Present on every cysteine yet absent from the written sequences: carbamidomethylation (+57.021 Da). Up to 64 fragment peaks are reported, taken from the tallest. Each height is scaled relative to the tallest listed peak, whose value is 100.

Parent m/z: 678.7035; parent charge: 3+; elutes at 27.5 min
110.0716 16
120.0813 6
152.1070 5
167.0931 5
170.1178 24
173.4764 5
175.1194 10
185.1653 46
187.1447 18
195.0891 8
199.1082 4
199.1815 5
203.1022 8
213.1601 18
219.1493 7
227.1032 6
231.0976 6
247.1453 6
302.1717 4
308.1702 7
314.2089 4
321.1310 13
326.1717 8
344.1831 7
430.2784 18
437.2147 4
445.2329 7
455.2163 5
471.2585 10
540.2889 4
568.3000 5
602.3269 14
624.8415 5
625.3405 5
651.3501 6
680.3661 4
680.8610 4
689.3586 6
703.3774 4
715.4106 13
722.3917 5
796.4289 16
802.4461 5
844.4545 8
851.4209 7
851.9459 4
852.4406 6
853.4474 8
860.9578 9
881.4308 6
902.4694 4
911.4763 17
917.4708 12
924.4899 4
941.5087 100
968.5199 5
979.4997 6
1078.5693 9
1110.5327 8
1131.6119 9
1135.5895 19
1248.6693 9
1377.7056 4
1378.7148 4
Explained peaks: 175.1194 (y1) | 430.2784 (y4) | 602.3269 (y6) | 715.4106 (y7) | 844.4545 (y8) | 941.5087 (y9) | 471.2585 (y9++) | 1078.5693 (y10) | 1135.5895 (y11) | 568.3000 (y11++) | 1248.6693 (y12) | 624.8415 (y12++) | 1377.7056 (y13) | 689.3586 (y13++) | 796.4289 (y14++) | 860.9578 (y15++) | 911.4763 (y16++) | 213.1601 (b2) | 314.2089 (b3) | 924.4899 (y9-NH3) | 851.9459 (y15-H2O++) | 852.4406 (y15-NH3++) | 902.4694 (y16-H2O++) | 185.1653 (a2) | 167.0931 (internal-GH-CO) | 195.0891 (internal-GH) | 199.1082 (internal-PE-CO) | 203.1022 (internal-TE-CO) | 227.1032 (internal-PE) | 231.0976 (internal-TE) | 308.1702 (internal-LGH) | 326.1717 (internal-EK(hib)-H2O) | 344.1831 (internal-EK(hib)) | 437.2147 (internal-ELGH) | 445.2329 (internal-TEK(hib)) | 110.0716 (immonium H) | 625.3405 (y12++ isotope) | 1378.7148 (y13 isotope)
Candidate sequences: {"VLTEK(hib)ELGHPEIGDAIAR": "probable, 90%"}
Theoretical neutral mass: 2033.0793 Da | Mass error: +4.6 ppm | Cleavages seen: 13 of 17 | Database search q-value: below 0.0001 | From protein: Farnesyl pyrophosphate synthase (Fdps, Q920E5) | Position in protein: 27-44 | Order not fixed by the main ion series: V1-L2, G13-D14, A15-A17

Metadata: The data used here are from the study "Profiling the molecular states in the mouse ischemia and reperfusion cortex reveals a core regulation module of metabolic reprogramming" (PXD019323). The sample was obtained from Mus musculus. Protein digestion was performed with trypsin. Peptides were fragmented with HCD and the spectra were recorded on Q Exactive Plus.